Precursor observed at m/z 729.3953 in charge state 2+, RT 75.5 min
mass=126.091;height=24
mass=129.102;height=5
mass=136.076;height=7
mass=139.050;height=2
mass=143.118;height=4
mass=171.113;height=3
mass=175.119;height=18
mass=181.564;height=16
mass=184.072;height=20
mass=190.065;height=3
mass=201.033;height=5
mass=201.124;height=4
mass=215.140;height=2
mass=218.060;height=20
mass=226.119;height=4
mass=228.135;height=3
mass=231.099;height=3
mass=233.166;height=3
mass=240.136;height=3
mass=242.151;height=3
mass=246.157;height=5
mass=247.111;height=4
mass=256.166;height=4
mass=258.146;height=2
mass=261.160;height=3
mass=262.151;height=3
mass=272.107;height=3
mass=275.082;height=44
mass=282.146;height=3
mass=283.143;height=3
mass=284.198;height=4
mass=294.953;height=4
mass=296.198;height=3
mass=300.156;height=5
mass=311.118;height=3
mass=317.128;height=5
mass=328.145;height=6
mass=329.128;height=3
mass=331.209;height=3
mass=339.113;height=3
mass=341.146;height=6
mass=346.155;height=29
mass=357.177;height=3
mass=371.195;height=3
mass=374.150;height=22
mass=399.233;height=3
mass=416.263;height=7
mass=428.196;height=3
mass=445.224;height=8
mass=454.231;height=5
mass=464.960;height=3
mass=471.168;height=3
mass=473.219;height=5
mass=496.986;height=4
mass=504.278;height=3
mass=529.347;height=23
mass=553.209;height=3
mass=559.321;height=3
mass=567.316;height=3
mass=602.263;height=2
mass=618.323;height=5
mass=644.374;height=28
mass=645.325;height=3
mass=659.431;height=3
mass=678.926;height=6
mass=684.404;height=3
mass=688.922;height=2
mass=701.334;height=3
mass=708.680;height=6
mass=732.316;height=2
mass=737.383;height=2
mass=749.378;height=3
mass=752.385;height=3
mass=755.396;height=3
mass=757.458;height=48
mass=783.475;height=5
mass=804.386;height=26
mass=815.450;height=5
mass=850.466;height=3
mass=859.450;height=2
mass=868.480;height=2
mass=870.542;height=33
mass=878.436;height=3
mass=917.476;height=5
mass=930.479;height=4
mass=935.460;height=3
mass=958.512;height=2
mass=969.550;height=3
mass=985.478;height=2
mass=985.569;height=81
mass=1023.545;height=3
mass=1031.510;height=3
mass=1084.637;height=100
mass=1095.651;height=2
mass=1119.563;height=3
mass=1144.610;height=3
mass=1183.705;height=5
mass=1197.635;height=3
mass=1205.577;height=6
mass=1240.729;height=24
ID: GC[Carbamidomethyl]GVVDILDLK[Acetyl]AR (confidence 99%)
PTMs: carbamidomethylation on C2 and acetylation on K11
Intensity explained: 65%
Protein's organism: Saccharomyces cerevisiae
Neutral mass: 1456.776 Da
Matched peaks: {"126.09": "Imm-K(ac)-NH3", "143.12": "Imm-K(ac)", "175.12": "y(1)", "190.07": "a(2)", "218.06": "b(2)", "242.15": "int(K[Acetyl]A)", "246.16": "y(2)", "256.17": "int(GVV)", "275.08": "b(3)", "284.20": "int(LK[Acetyl])", "317.13": "int(C[Carbamidomethyl]GV)", "346.16": "a(4)", "371.20": "int(GVVD)", "374.15": "b(4)", "399.23": "y(3)-NH3", "416.26": "y(3)", "445.22": "a(5)", "473.22": "b(5)", "529.35": "y(4)", "644.37": "y(5)", "701.33": "b(7)", "757.46": "y(6)", "870.54": "y(7)", "985.57": "y(8)", "1084.64": "y(9)", "1183.71": "y(10)", "1240.73": "y(11)"}

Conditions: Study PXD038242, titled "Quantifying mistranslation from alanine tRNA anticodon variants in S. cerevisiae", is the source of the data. Derived from Saccharomyces cerevisiae. Sample conditions: material: cells; medium: medium lacking leucine and uracil. Proteolysis was carried out with trypsin. Note that the data were acquired on Orbitrap Eclipse with HCD fragmentation.